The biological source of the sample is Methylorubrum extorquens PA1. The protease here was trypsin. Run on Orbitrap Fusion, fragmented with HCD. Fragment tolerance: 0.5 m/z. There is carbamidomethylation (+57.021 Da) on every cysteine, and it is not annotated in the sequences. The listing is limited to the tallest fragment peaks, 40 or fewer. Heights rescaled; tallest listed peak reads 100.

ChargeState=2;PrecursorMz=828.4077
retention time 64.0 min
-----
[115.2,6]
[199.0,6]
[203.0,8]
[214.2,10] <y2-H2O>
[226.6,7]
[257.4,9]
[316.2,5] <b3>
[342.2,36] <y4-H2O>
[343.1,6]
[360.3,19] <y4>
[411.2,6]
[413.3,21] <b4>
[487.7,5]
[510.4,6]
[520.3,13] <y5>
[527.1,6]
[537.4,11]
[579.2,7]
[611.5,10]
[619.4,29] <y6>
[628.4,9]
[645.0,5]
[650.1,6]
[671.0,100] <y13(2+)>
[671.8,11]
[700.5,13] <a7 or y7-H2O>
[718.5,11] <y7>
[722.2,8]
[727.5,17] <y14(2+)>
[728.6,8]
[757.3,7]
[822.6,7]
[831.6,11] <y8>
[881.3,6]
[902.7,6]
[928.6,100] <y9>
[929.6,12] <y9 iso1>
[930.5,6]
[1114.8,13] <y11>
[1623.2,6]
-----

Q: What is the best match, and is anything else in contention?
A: SDLPEDAPLVVCGAGR
Conf.: 0.99
Lower-ranked matches: none

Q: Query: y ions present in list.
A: y4, y5, y6, y7, y8, y9, y11, y13 and y14.

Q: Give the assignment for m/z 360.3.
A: That's y4 at m/z 360.3, in other words the last 4 residues (GAGR), charge 1+.